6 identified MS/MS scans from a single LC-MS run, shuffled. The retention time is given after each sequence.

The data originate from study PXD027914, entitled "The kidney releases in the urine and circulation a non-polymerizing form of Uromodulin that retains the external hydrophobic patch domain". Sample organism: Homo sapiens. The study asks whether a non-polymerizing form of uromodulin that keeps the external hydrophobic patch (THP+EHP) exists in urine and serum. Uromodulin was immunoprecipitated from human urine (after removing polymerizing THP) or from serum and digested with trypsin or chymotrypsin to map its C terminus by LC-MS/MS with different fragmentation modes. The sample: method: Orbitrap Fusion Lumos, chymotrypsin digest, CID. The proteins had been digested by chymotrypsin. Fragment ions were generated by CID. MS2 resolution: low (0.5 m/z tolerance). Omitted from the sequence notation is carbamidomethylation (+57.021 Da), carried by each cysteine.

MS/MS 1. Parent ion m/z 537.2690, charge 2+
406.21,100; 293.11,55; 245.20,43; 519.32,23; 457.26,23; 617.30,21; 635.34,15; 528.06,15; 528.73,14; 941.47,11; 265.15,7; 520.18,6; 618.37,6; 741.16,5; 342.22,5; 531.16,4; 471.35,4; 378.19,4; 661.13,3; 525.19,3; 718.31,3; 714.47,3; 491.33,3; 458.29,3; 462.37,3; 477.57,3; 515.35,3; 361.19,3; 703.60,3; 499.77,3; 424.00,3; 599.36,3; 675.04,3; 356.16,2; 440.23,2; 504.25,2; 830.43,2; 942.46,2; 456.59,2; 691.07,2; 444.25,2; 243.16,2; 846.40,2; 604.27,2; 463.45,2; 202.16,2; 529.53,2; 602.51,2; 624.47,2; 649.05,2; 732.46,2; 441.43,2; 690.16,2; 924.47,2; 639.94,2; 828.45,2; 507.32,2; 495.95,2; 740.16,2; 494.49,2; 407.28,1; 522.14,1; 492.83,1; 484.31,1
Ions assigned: 457.26 y4; 718.31 y6; 243.16 b2; 356.16 b3; 617.30 b5; 714.47 b6; 941.47 b8; 342.22 y3-H2O; 440.23 y4-NH3; 599.36 b5-H2O; 528.06 p-H2O++; 458.29 y4 iso1; 618.37 b5 iso1; 942.46 b8 iso1
Peptide: EILNM(+15.99)PNLN
Chance of being right: 99%
RT: 54.5 min

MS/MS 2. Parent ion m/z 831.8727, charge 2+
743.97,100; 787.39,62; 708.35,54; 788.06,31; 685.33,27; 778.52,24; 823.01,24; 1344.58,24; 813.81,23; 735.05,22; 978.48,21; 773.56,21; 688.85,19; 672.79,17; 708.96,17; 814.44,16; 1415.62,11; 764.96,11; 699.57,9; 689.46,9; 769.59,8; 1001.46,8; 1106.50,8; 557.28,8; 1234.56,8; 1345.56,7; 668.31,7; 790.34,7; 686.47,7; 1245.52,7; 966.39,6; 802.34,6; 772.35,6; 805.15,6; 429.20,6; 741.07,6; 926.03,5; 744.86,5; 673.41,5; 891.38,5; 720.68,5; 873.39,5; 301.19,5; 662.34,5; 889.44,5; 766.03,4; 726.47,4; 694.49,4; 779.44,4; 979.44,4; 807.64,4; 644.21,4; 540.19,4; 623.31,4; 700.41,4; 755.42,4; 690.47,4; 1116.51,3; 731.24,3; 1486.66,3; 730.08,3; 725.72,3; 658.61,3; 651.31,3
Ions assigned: 662.34 y7; 790.34 y8; 891.38 y9; 978.48 y10; 1106.50 y11; 1234.56 y13; 429.20 b3; 557.28 b5; 685.33 b6; 1001.46 b9; 1116.51 b10; 1245.52 b11; 1344.58 b12; 1415.62 b13; 1486.66 b14; 644.21 y7-H2O; 540.19 b5-NH3; 668.31 b6-NH3; 755.42 b7-NH3; 823.01 p-H2O++; 686.47 b6 iso1; 979.44 y10 iso1
Peptide: NWQGAQSTQDEVAASA
Chance of being right: 99%
RT: 49.2 min

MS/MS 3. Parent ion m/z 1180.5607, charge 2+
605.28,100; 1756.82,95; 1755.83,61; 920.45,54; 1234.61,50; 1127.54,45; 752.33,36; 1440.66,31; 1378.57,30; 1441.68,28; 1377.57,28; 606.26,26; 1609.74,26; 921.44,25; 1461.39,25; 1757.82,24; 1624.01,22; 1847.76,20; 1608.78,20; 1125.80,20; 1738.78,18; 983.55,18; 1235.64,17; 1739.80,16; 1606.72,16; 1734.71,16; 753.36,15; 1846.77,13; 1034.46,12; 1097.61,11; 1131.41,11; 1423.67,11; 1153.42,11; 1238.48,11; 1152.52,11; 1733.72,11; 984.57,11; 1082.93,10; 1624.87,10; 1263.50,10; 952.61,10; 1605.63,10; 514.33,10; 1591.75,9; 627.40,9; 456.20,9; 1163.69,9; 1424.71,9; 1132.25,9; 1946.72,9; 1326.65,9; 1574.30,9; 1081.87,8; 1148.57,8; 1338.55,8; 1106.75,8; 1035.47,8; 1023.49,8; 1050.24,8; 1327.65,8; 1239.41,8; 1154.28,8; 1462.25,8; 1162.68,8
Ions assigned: 605.28 y5; 752.33 y6; 920.45 y8; 1034.46 y9; 1148.57 y10; 1263.50 y11; 1377.57 y12; 1605.63 y14; 1733.72 y15; 1846.77 y16; 514.33 b5; 627.40 b6; 983.55 b9; 1097.61 b10; 1326.65 b12; 1440.66 b13; 1608.78 b15; 1755.83 b16; 1423.67 b13-NH3; 1591.75 b15-NH3; 1738.78 b16-NH3; 606.26 y5 iso1; 753.36 y6 iso1; 921.44 y8 iso1; 984.57 b9 iso1; 1035.47 y9 iso1; 1327.65 b12 iso1; 1378.57 y12 iso1; 1424.71 b13-NH3 iso1; 1441.68 b13 iso1; 1739.80 b16-NH3 iso1
Peptide: SVEVVIQDINDNNPAFPTQEM
Chance of being right: 99%
RT: 132.9 min

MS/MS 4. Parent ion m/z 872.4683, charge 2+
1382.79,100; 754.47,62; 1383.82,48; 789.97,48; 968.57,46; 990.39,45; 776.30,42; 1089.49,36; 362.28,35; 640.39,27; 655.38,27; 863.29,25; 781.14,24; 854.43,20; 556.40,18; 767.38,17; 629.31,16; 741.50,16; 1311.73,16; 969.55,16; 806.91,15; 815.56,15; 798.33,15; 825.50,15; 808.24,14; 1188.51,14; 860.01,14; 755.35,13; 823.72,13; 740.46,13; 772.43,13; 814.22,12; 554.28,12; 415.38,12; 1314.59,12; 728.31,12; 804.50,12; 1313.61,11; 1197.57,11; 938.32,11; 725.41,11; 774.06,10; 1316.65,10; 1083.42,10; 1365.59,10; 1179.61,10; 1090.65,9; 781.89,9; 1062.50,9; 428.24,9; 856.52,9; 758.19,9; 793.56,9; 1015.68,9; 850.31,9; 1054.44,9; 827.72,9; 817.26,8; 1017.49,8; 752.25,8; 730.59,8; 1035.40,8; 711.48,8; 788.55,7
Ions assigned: 362.28 y3; 776.30 y7; 990.39 y9; 1089.49 y10; 1188.51 y11; 1316.65 y12; 772.43 y14++; 428.24 b4; 556.40 b5; 655.38 b6; 754.47 b7; 968.57 b9; 1197.57 b11; 1311.73 b12; 1382.79 b13; 789.97 b15++; 1179.61 b11-H2O; 755.35 b7 iso1; 969.55 b9 iso1; 1090.65 y10 iso1; 1383.82 b13 iso1
Peptide: SLKVQVVDVNDNAPVF
Chance of being right: 99%
RT: 98.9 min

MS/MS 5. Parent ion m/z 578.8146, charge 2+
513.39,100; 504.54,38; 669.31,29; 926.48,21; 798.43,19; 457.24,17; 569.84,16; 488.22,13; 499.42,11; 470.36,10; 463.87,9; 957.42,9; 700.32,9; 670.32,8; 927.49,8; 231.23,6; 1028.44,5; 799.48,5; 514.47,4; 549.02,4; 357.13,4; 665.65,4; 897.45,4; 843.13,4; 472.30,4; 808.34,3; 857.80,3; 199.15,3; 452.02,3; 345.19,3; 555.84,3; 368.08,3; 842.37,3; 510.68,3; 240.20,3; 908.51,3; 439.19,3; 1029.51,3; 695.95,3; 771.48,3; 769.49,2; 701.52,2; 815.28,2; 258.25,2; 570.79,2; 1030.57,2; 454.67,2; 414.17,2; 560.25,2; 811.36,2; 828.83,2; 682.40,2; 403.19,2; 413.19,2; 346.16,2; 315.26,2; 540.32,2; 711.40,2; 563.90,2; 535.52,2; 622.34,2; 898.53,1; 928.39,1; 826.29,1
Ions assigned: 231.23 y2; 488.22 y4; 700.32 y6; 771.48 y7; 842.37 y8; 957.42 y9; 1028.44 y10; 457.24 b5; 669.31 b7; 798.43 b8; 926.48 b9; 463.87 b9++; 513.39 b10++; 368.08 b4-H2O; 439.19 b5-H2O; 908.51 b9-H2O; 504.54 b10-H2O++; 470.36 y4-H2O or y9-H2O++; 569.84 p-H2O++; 670.32 b7 iso1; 799.48 b8 iso1; 927.49 b9 iso1; 1029.51 y10 iso1
Peptide: KADAAPDEKVL
Chance of being right: 99%
RT: 21.7 min

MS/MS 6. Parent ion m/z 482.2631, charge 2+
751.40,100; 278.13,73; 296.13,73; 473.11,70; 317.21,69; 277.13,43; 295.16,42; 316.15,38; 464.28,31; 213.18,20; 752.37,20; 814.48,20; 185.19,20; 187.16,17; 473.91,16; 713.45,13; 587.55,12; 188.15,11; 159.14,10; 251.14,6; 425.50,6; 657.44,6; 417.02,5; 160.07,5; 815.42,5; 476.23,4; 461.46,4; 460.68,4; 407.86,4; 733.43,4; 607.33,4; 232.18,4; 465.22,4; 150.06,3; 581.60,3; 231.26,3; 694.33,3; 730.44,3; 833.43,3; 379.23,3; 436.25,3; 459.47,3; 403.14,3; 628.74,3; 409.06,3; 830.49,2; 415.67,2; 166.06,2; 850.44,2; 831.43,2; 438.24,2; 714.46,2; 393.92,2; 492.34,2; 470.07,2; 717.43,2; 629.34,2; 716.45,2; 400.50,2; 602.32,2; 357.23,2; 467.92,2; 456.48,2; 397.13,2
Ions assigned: 150.06 y1; 251.14 y2; 607.33 y5; 694.33 y6; 751.40 y7; 850.44 y8; 213.18 b2; 357.23 b4; 713.45 b7; 814.48 b8; 733.43 y7-H2O; 833.43 y8-NH3; 185.19 a2; 473.11 p-H2O++; 714.46 b7 iso1; 752.37 y7 iso1; 815.42 b8 iso1
Peptide: LVGSEKVTM
Chance of being right: 99%
RT: 29.1 min